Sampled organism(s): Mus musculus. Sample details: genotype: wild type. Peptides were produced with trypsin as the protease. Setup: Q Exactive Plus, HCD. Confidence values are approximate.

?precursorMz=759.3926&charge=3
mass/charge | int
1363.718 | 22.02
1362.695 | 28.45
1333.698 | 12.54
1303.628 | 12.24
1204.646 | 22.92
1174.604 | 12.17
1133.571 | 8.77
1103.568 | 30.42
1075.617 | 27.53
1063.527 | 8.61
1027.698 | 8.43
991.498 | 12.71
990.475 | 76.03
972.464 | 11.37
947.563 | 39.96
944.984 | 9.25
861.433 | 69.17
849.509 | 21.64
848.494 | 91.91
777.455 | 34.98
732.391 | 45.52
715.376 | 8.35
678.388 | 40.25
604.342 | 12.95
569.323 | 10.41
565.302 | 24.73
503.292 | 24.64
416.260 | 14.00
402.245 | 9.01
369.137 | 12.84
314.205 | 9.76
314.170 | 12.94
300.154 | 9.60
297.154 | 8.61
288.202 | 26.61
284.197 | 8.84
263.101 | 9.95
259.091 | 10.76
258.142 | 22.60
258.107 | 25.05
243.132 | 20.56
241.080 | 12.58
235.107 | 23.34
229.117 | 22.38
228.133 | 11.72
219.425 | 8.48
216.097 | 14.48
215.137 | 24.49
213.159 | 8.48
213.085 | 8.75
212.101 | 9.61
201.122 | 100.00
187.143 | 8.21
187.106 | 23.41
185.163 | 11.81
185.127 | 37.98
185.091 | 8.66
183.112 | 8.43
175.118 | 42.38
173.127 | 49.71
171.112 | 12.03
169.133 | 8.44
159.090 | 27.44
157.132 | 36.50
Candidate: SLLSSVESAVEAIEEQTSQIR
Confidence in the match: 99%
Molecular formula: C95H162N26O38
Calculated mass: 2275.1543 Da
Error: +0.7 ppm
Intensity explained: 42%
Source protein: N-terminal EF-hand calcium-binding protein 2 (Necab2, Q91ZP9)
Location: 182-202
Organism: Mus musculus
Cleavage: one end was not made by the enzyme
Residues whose order the peaks leave open: S1-L2, S4-V10
Assigned peaks: y1 175.12, y2 288.20, y3 416.26, y4 503.29, y5 604.34, y6 732.39, y7 861.43, y8 990.48, y9 1103.57, y10 1174.60, y11 1303.63, b2 201.12, b3 314.21, y6-NH3 715.38, y8-H2O 972.46, b2-H2O 183.11, b6-H2O 569.32, a2 173.13, internal SAV 258.14, internal AVE 300.15, internal EAI 314.17